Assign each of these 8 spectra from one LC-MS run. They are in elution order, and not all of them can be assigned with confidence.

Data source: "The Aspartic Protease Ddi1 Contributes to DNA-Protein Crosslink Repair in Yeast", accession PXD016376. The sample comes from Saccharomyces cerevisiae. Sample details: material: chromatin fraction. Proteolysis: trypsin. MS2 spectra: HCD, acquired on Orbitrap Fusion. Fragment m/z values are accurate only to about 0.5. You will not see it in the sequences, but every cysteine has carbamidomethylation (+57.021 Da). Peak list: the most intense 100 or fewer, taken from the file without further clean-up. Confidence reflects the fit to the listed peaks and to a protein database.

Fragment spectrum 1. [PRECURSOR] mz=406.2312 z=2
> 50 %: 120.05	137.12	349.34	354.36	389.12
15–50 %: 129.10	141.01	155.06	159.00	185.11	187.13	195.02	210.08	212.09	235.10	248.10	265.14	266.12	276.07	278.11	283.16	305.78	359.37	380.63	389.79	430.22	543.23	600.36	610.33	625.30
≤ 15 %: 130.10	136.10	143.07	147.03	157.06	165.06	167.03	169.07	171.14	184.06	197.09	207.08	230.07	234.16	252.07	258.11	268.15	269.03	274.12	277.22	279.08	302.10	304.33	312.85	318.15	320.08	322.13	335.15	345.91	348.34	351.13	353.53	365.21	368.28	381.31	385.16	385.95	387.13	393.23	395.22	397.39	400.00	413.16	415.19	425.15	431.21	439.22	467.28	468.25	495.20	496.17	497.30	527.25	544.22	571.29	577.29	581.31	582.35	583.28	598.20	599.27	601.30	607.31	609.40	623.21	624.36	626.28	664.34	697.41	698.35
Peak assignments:
155.06: y1
283.16: y2
430.22: y3
543.23: y4
600.36: y5
697.41: y6
349.34: y6^2
212.09: b2
137.12: y1-H2O
265.14: y2-H2O
266.12: y2-NH3
413.16: y3-NH3
583.28: y5-NH3
195.02: b2-NH3
252.07: b3-NH3
365.21: b4-NH3
184.06: a2
120.05: immonium F
431.21: y3 isotope
601.30: y5 isotope
Rank 1: NPGLFQK[Label:13C(6)15N(2)]
Chance of being right: 0.99
Modified residues: a heavy SILAC label on K7
Calculated mass: 810.4479 Da
Mass error: -0.1 ppm
Bonds covered: 6 of 6
Protein's organism: Saccharomyces cerevisiae
Order not fixed by the main ion series: none

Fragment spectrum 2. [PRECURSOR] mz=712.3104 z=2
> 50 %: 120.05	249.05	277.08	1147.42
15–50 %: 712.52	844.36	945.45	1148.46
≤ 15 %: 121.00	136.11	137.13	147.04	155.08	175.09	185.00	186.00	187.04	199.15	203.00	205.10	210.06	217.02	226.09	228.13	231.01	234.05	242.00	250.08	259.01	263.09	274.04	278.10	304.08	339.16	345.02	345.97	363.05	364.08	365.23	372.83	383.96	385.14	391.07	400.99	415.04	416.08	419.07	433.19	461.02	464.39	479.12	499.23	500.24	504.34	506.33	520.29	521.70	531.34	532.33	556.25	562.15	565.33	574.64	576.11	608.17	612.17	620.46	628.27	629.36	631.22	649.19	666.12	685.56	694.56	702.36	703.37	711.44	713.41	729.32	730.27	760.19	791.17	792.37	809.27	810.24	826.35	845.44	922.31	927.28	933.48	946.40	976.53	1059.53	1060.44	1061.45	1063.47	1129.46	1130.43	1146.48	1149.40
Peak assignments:
155.08: y1
226.09: y2
339.16: y3
499.23: y4
628.27: y5
729.32: y6
844.36: y7
945.45: y8
1060.44: y9
1147.42: y10
277.08: b2
364.08: b3
479.12: b4
137.13: y1-H2O
1129.46: y10-H2O
565.33: y10-H2O^2
461.02: b4-H2O
562.15: b5-H2O
249.05: a2
703.37: p-H2O^2
365.23: b3 isotope
500.24: y4 isotope
730.27: y6 isotope
845.44: y7 isotope
946.40: y8 isotope
1061.45: y9 isotope
1148.46: y10 isotope
Rank 1: FESDTDTECIAK[Label:13C(6)15N(2)]
Chance of being right: 0.99
Modified residues: a heavy SILAC label on K12
Calculated mass: 1422.6064 Da
Mass error: -0.1 ppm
Bonds covered: 10 of 11
Protein's organism: Saccharomyces cerevisiae
Order not fixed by the main ion series: F1-E2

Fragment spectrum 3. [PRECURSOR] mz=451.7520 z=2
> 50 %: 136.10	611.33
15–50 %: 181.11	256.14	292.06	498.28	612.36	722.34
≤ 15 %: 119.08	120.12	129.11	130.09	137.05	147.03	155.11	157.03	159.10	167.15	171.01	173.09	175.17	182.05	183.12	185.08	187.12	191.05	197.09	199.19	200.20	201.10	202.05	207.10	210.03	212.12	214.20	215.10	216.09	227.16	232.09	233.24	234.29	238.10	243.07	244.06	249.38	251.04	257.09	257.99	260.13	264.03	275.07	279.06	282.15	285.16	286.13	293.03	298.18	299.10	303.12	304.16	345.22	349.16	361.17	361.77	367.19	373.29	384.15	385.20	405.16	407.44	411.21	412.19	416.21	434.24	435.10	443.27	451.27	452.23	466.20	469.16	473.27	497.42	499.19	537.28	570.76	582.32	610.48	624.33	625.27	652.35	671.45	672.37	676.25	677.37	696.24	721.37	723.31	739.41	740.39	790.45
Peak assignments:
185.08: y1
256.14: y2
385.20: y3
498.28: y4
611.33: y5
739.41: y6
292.06: b2
405.16: b3
238.10: y2-H2O
367.19: y3-H2O
721.37: y6-H2O
722.34: y6-NH3
275.07: b2-NH3
499.19: y4 isotope
612.36: y5 isotope
723.31: y6-NH3 isotope
740.39: y6 isotope
Rank 1: YQILEAR[Label:13C(6)15N(4)]
Chance of being right: 0.99
Modified residues: a heavy SILAC label on R7
Calculated mass: 901.4897 Da
Mass error: -0.3 ppm
Bonds covered: 6 of 6
Protein's organism: Saccharomyces cerevisiae
Order not fixed by the main ion series: none

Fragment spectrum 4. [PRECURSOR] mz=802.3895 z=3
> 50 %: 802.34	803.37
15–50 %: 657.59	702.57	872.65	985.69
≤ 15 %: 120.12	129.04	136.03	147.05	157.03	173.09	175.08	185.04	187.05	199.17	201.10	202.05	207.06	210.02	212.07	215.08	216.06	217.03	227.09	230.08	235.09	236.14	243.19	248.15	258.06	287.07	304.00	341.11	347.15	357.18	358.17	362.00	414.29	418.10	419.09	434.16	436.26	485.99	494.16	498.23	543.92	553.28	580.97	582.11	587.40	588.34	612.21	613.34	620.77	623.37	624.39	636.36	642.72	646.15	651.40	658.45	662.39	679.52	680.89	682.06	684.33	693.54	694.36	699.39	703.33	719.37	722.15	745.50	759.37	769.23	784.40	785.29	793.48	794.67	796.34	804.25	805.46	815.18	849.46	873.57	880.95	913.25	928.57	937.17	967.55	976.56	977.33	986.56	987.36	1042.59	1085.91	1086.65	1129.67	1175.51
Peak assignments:
147.05: y1
248.15: y2
347.15: y3
434.16: y4
1086.65: y10
815.18: y15^2
985.69: y18^2
657.59: y18^3
1042.59: y19^2
1129.67: y21^2
235.09: b2
436.26: b4
129.04: y1-H2O
976.56: y18-H2O^2
217.03: b2-H2O
304.00: b3-H2O
759.37: b7-H2O
207.06: a2
872.65: y16^2 or b16^2
796.34: p-H2O^3
120.12: immonium F
Rank 1: FSSNPEN[Deamidated]GESRLPQAQEVSVTK
Chance of being right: 0.98
Modified residues: deamidation on N7
Calculated mass: 2404.1506 Da
Mass error: -1.7 ppm
Bonds covered: 10 of 21
Protein's organism: Saccharomyces cerevisiae
Order not fixed by the main ion series: P5-N7, G8-L12, P13-V18

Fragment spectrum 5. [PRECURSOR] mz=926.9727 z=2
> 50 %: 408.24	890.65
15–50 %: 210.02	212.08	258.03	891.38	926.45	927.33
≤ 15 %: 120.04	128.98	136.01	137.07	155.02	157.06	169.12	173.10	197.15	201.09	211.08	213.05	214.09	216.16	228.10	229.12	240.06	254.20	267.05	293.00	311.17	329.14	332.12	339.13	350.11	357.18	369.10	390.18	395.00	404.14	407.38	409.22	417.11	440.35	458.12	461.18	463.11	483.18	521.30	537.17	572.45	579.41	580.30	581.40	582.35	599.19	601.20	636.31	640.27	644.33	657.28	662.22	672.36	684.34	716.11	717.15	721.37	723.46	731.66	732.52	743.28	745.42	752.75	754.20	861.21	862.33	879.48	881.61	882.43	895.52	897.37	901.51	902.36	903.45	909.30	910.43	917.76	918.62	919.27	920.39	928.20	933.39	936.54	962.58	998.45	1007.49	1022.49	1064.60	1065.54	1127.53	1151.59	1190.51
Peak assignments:
155.02: y1
212.08: y2
311.17: y3
408.24: y4
521.30: y5
636.31: y6
936.54: y9
1007.49: y10
1064.60: y11
1151.59: y12
157.06: b2
258.03: b3
357.18: b4
390.18: y4-H2O
240.06: b3-H2O
339.13: b4-H2O
684.34: b7-H2O
128.98: a2
329.14: a4
917.76: p-H2O^2
409.22: y4 isotope
1065.54: y11 isotope
Rank 1: GVTVTDESGASNVDIPVGK[Label:13C(6)15N(2)]
Chance of being right: 0.99
Modified residues: a heavy SILAC label on K19
Calculated mass: 1851.9305 Da
Mass error: +0.2 ppm
Bonds covered: 13 of 18
Protein's organism: Saccharomyces cerevisiae
Order not fixed by the main ion series: G1-V2, T5-E7, S11-V13

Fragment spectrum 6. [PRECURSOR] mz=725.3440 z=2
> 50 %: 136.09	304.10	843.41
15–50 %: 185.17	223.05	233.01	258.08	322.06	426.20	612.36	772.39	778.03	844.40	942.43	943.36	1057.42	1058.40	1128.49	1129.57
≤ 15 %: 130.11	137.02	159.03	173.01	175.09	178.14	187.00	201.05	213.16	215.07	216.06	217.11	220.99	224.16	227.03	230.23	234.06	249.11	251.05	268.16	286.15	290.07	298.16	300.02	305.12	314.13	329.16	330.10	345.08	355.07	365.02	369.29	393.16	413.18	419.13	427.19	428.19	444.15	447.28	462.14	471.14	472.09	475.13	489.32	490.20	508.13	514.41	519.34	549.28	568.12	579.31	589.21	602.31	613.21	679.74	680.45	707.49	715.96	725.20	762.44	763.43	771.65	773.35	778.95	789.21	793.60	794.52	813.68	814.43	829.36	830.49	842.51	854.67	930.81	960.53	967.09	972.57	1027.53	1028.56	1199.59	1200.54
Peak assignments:
185.17: y1
298.16: y2
369.29: y3
426.20: y4
612.36: y5
772.39: y6
843.41: y7
942.43: y8
1057.42: y9
1128.49: y10
1199.59: y11
251.05: b2
322.06: b3
393.16: b4
508.13: b5
233.01: b2-H2O
304.10: b3-H2O
490.20: b5-H2O
589.21: b6-H2O
223.05: a2
159.03: immonium W
427.19: y4 isotope
613.21: y5 isotope
773.35: y6 isotope
844.40: y7 isotope
943.36: y8 isotope
1058.40: y9 isotope
1129.57: y10 isotope
1200.54: y11 isotope
Rank 1: YSAADVACWGALR[Label:13C(6)15N(4)]
Chance of being right: 0.99
Modified residues: a heavy SILAC label on R13
Calculated mass: 1448.6746 Da
Mass error: -0.8 ppm
Bonds covered: 11 of 12
Protein's organism: Saccharomyces cerevisiae
Order not fixed by the main ion series: Y1-S2

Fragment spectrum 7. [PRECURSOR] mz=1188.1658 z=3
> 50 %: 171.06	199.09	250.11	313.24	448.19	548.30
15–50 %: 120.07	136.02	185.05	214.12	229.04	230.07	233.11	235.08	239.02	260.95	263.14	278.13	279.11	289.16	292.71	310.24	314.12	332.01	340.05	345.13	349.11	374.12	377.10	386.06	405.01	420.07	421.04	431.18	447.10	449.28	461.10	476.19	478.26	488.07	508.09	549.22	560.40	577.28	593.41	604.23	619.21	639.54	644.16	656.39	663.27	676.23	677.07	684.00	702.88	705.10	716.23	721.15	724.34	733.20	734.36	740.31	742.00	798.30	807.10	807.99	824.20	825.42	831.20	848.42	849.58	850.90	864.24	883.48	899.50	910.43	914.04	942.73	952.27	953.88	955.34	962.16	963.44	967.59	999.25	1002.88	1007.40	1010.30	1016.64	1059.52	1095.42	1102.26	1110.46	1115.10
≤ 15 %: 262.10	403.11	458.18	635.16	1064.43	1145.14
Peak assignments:
310.24: y2
548.30: y4
663.27: y5
734.36: y6
848.42: y7
963.44: y8
1110.46: y9
742.00: y13^2
1002.88: y17^2
199.09: b2
313.24: b3
476.19: b4
171.06: a2
120.07: immonium F
136.02: immonium Y
849.58: y7 isotope
Rank 1: VVNYAEYDNDLFDEFNMNGSNFN[Deamidated]NADTHYK with an M+1 precursor
Chance of being right: 0.40
Alternative assignments: VVNYAEYDNDLFDEFNMNGSNFNN[Deamidated]ADTHYK with an M+1 precursor 0.25; VVNYAEYDNDLFDEFNMN[Deamidated]GSNFNNADTHYK with an M+1 precursor 0.15
Protein's organism: Saccharomyces cerevisiae

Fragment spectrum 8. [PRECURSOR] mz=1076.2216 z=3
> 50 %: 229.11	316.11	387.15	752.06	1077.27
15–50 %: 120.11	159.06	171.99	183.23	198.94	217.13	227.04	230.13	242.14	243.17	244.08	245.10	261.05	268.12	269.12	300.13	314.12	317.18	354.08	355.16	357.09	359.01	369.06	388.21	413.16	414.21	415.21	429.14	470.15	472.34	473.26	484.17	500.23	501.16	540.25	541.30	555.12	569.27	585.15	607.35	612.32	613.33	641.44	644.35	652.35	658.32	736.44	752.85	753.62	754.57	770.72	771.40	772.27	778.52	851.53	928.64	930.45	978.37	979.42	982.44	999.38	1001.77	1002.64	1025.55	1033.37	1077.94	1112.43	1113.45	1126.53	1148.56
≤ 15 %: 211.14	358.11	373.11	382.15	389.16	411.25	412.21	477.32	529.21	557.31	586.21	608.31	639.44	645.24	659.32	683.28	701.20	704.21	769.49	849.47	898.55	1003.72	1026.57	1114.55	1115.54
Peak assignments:
242.14: y2
357.09: y3
470.15: y4
607.35: y5
736.44: y6
849.47: y7
978.37: y8
1148.56: y10
752.06: y13^2
171.99: b2
229.11: b3
585.15: b6
999.38: b10
500.23: b10^2
1112.43: b11
314.12: a4
120.11: immonium F
159.06: immonium W
1113.45: b11 isotope
Rank 1: NGGLGWDLDAIIPFAAIPEQGIELEHIDSK[Label:13C(6)15N(2)]
Chance of being right: 0.99
Modified residues: a heavy SILAC label on K30
Calculated mass: 3225.6437 Da
Mass error: -0.2 ppm
Bonds covered: 14 of 29
Protein's organism: Saccharomyces cerevisiae
Order not fixed by the main ion series: N1-G2, L4-W6, D7-A10, I12-I17, P18-Q20, G21-I22, S29-K30